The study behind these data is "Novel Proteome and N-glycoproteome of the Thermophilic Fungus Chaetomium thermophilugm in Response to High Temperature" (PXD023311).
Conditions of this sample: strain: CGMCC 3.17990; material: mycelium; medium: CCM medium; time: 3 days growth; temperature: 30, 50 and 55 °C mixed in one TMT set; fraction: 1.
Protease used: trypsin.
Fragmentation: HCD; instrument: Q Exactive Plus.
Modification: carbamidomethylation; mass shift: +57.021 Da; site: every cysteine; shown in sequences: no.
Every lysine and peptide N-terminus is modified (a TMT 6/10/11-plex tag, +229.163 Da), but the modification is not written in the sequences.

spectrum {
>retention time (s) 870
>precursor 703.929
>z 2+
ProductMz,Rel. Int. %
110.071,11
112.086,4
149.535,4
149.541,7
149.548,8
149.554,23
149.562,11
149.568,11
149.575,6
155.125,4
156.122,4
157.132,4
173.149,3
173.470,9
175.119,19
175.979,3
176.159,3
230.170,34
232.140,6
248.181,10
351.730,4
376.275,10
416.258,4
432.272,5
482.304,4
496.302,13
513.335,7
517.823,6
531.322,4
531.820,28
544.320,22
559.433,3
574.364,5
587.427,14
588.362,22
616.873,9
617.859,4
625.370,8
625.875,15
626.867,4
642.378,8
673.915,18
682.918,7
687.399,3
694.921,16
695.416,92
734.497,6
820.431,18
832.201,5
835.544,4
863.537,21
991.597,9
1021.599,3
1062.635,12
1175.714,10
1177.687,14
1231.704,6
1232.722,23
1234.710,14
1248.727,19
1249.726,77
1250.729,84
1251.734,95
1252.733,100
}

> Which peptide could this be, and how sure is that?
KFEQAIGR, almost certain, 99%

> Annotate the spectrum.
R-NH3 immonium = 112.086 | y1 = 175.119 | tag ion = 230.170 | y2 = 232.140 | y4 = 416.258 | b4^2+ = 496.302 | b5^2+ = 531.820 | y5 = 544.320 | a1 = 559.433 | b1 = 587.427 | b6^2+ = 588.362 | b7^2+ = 616.873 | precursor-H2O^2+ = 694.921 | precursor-NH3^2+ = 695.416 | b2 = 734.497 | y7 = 820.431 | a3 = 835.544 | b3 = 863.537 | b4 = 991.597 | b5 = 1062.635 | b6 = 1175.714

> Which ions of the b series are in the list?
b1, b2, b3, b4, b5, b6 and b7.

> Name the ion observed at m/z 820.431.
m/z 820.431 is assigned as y7, that is, the last 7 residues (FEQAIGR), charge 1+.